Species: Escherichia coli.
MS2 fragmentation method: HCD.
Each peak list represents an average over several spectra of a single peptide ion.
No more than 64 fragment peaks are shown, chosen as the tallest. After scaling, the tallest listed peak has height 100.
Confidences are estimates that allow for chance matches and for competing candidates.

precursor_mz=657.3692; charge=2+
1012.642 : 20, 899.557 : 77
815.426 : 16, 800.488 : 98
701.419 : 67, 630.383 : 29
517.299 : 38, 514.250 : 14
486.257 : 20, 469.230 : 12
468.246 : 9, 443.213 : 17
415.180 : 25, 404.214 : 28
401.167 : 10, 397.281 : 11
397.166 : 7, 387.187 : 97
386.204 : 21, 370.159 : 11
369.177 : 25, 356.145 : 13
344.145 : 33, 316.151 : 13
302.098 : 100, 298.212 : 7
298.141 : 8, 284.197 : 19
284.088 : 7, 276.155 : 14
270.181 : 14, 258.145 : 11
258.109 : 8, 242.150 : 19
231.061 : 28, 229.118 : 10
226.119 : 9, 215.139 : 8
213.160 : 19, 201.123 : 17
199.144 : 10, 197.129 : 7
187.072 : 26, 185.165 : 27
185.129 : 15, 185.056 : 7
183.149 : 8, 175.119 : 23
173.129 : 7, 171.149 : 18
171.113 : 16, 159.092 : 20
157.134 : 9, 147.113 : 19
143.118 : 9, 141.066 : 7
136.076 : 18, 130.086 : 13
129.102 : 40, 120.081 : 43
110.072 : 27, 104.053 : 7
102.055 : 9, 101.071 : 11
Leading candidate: AN(+0.98)DIVVALLQEK (near certain)
Calculated monoisotopic mass: 1312.7238 Da | Intensity explained: 77% | Cleavages seen: 10 of 11 | From protein: Isoleucine--tRNA ligase (ileS, P00956) | Position in protein: 379-390 | Protein's organism: Escherichia coli
Fragment ions:
1012.642 : 20 (y9), 899.557 : 77 (y8)
815.426 : 16 (none), 800.488 : 98 (y7)
701.419 : 67 (y6), 630.383 : 29 (y5)
517.299 : 38 (y4), 514.250 : 14 (b5)
486.257 : 20 (a5), 469.230 : 12 (none)
468.246 : 9 (none), 443.213 : 17 (internal-N(+0.98)DIV)
415.180 : 25 (b4), 404.214 : 28 (y3)
401.167 : 10 (none), 397.281 : 11 (internal-VALL)
397.166 : 7 (none), 387.187 : 97 (y3-NH3)
386.204 : 21 (y3-H2O), 370.159 : 11 (none)
369.177 : 25 (none), 356.145 : 13 (none)
344.145 : 33 (internal-N(+0.98)DI), 316.151 : 13 (none)
302.098 : 100 (b3), 298.212 : 7 (internal-ALL)
298.141 : 8 (none), 284.197 : 19 (internal-VAL)
284.088 : 7 (b3-H2O), 276.155 : 14 (y2)
270.181 : 14 (internal-VVA), 258.145 : 11 (y2-H2O)
258.109 : 8 (internal-QE), 242.150 : 19 (internal-LQ)
231.061 : 28 (internal-N(+0.98)D), 229.118 : 10 (internal-DI)
226.119 : 9 (none), 215.139 : 8 (none)
213.160 : 19 (internal-IV), 201.123 : 17 (internal-DI-CO)
199.144 : 10 (internal-VV), 197.129 : 7 (none)
187.072 : 26 (b2), 185.165 : 27 (internal-IV-CO)
185.129 : 15 (internal-AL), 185.056 : 7 (none)
183.149 : 8 (none), 175.119 : 23 (none)
173.129 : 7 (none), 171.149 : 18 (internal-VV-CO)
171.113 : 16 (internal-VA), 159.092 : 20 (none)
157.134 : 9 (internal-AL-CO), 147.113 : 19 (y1)
143.118 : 9 (internal-VA-CO), 141.066 : 7 (none)
136.076 : 18 (none), 130.086 : 13 (y1-NH3)
129.102 : 40 (y1-H2O), 120.081 : 43 (none)
110.072 : 27 (none), 104.053 : 7 (none)
102.055 : 9 (imm E), 101.071 : 11 (imm Q)